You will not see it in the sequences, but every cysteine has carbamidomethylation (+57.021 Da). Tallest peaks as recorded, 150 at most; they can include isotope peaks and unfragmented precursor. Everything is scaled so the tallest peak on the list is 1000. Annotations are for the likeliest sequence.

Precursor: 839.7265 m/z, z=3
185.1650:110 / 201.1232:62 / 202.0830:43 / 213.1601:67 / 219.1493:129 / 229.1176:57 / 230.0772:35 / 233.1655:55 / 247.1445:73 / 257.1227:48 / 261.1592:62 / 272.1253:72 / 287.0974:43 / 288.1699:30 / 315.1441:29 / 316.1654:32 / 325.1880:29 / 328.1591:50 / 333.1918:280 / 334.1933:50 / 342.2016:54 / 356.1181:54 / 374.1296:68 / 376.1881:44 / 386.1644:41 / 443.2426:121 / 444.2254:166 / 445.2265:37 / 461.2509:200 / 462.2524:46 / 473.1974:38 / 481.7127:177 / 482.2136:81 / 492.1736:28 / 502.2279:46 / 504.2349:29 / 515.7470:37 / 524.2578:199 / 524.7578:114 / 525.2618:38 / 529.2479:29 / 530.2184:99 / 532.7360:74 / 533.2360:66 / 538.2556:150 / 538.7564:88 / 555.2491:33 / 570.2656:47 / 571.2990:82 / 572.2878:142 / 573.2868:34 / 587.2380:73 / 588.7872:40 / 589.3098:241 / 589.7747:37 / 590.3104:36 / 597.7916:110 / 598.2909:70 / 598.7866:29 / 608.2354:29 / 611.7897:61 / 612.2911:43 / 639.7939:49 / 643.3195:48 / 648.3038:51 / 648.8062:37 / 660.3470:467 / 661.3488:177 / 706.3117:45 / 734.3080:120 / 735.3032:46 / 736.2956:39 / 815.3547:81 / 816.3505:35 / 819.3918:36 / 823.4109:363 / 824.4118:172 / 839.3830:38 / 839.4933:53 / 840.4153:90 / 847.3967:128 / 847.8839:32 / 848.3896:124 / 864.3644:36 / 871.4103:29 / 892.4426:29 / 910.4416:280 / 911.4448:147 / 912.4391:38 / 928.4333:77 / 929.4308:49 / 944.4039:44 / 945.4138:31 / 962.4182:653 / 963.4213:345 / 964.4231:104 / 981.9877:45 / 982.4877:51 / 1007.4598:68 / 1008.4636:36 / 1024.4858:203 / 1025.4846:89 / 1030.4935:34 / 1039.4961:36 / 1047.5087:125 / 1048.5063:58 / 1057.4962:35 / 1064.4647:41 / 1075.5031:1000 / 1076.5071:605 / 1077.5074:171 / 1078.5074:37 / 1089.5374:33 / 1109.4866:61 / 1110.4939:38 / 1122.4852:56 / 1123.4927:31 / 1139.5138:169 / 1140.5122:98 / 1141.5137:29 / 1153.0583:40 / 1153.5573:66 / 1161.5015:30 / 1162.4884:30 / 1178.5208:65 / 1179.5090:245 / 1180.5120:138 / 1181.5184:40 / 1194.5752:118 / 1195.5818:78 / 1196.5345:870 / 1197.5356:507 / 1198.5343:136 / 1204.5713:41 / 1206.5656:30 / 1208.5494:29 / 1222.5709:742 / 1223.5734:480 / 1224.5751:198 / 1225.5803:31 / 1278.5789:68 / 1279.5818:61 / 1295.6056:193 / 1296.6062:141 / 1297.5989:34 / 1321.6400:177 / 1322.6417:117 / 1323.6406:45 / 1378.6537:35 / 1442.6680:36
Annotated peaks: y(2) 333.1918 | y(3) 461.2509 | y(4) 589.3098 | y(5) 660.3470 | y(6) 823.4109 | y(7) 910.4416 | y(8) 1024.4858 | y(9) 1139.5138 | y(9)++ 570.2656 | y(10) 1196.5345 | y(11) 1295.6056 | y(11)++ 648.3038 | y(12) 1442.6680 | y(15)++ 892.4426 | b(5) 530.2184 | b(6) 587.2380 | b(7) 734.3080 | b(8) 847.3967 | b(9) 962.4182 | b(9)++ 481.7127 | b(10) 1075.5031 | b(10)++ 538.2556 | b(11) 1222.5709 | b(11)++ 611.7897 | b(12) 1321.6400 | b(13) 1378.6537 | b(16)++ 847.8839 | y(2)-NH3 316.1654 | y(3)-H2O 443.2426 | y(3)-NH3 444.2254 | y(4)-H2O 571.2990 | y(4)-NH3 572.2878 | y(5)-NH3 643.3195 | y(8)-NH3 1007.4598 | y(8)-NH3++ 504.2349 | y(9)-NH3 1122.4852 | y(10)-H2O 1178.5208 | y(10)-NH3 1179.5090 | y(11)-NH3 1278.5789 | y(11)-NH3++ 639.7939 | b(9)-H2O 944.4039 | b(10)-H2O 1057.4962 | b(10)-H2O++ 529.2479 | b(11)-H2O 1204.5713 | a(7) 706.3117 | a(8) 819.3918 | a(10) 1047.5087 | a(11) 1194.5752 | LD-CO internal 201.1232 | NS internal 202.0830 | FV-CO internal 219.1493 | LD internal 229.1176 | DN internal 230.0772 | FL-CO internal 233.1655 | FV internal 247.1445 | QQ internal 257.1227 | FL internal 261.1592 | VGD internal 272.1253 | GDN internal 287.0974 | QW internal 315.1441 | AQQ internal 328.1591 | LDL internal 342.2016 | GDNS internal 374.1296 | FLD internal 376.1881 | VGDN internal 386.1644 | MHGF internal 473.1974 | y(2) 13C 334.1933 | y(3)-NH3 13C 445.2265 | y(3) 13C 462.2524 | b(9)++ 13C 482.2136 | b(10)++ 13C 538.7564 | y(4)-NH3 13C 573.2868 | y(4) 13C 590.3104 | b(11)++ 13C 612.2911 | y(11)++ 13C 648.8062 | y(5) 13C 661.3488 | y(6) 13C 824.4118 | y(7) 13C 911.4448 | b(9)-H2O 13C 945.4138 | b(9) 13C 963.4213 | b(9) 13C2 964.4231 | y(8)-NH3 13C 1008.4636 | y(8) 13C 1025.4846 | a(10) 13C 1048.5063 | b(10) 13C 1076.5071 | b(10) 13C2 1077.5074 | b(10) 13C3 1078.5074 | y(9)-NH3 13C 1123.4927 | y(9) 13C 1140.5122 | y(9) 13C2 1141.5137 | y(10)-NH3 13C 1180.5120 | y(10)-NH3 13C2 1181.5184 | a(11) 13C 1195.5818 | y(10) 13C 1197.5356 | y(10) 13C2 1198.5343 | b(11) 13C 1223.5734 | b(11) 13C2 1224.5751 | b(11) 13C3 1225.5803 | y(11)-NH3 13C 1279.5818 | y(11) 13C 1296.6062 | y(11) 13C2 1297.5989 | b(12) 13C 1322.6417 | b(12) 13C2 1323.6406
Proposed sequence: FGGMHGFLDLFVGDNSYAQQWK
Est. probability: 99%
Alternatives: n/a
Modified residues: none; Cleavages seen: 16 of 21; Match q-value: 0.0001; Protein's organism: Psylliodes chrysocephalus; Measured neutral mass: 2516.158 Da; Order taken from the database: F1-H5, W21-K22

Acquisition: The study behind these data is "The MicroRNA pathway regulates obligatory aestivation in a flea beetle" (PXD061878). The sample material stems from Psylliodes chrysocephalus. Conditions of this sample: material: whole body, adult females (pool of 4). The protein sample was treated with trypsin for digestion. MS2 spectra: HCD, acquired on Q Exactive.